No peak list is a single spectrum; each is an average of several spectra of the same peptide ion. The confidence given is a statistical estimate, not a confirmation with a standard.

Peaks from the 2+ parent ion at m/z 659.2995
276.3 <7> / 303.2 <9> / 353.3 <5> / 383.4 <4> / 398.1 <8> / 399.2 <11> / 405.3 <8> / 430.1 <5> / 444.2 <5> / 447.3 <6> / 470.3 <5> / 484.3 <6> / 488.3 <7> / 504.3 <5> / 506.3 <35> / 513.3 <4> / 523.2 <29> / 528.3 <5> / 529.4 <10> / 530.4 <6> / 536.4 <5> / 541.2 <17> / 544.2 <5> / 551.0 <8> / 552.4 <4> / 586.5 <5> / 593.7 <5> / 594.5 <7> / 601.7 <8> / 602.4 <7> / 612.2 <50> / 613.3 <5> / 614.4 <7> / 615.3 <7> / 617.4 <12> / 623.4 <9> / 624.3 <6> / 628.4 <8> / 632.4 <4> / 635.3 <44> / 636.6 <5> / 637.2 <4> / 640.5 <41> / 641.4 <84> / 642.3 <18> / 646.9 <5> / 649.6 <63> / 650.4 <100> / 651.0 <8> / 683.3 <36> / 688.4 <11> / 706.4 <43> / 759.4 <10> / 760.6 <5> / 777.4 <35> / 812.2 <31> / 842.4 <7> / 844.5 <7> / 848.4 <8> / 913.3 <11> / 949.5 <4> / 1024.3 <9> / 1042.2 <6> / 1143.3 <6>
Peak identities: 276.3 y2 +TR, 405.3 y3 +E, 506.3 y4 +T, 635.3 y5 +E, 706.4 y6 +A, 777.4 y7 +A, 848.4 y8 +A, 949.5 y9 +T, 470.3 b4, 541.2 b5 +A, 612.2 b6 +A, 683.3 b7 +A, 812.2 b8 +E, 913.3 b9 +T, 488.3 y4-H2O, 688.4 y6-H2O, 759.4 y7-H2O, 523.2 b5-H2O, 513.3 a5, 650.4 parent-H2O^2+, 613.3 b6 M+1, 760.6 y7-H2O M+1
Interpretation: Q[Gln->pyro-Glu]QETAAAETETR, probability 0.99
Mods: cyclisation to pyroglutamate on Q1
Monoisotopic mass: 1316.5844 Da
Explained intensity: 52%
Bond coverage: 8 of 11

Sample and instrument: Taxonomy: Rattus norvegicus. MS2 fragmentation method: CID. Low-resolution MS/MS; allow 0.5 m/z on fragment masses.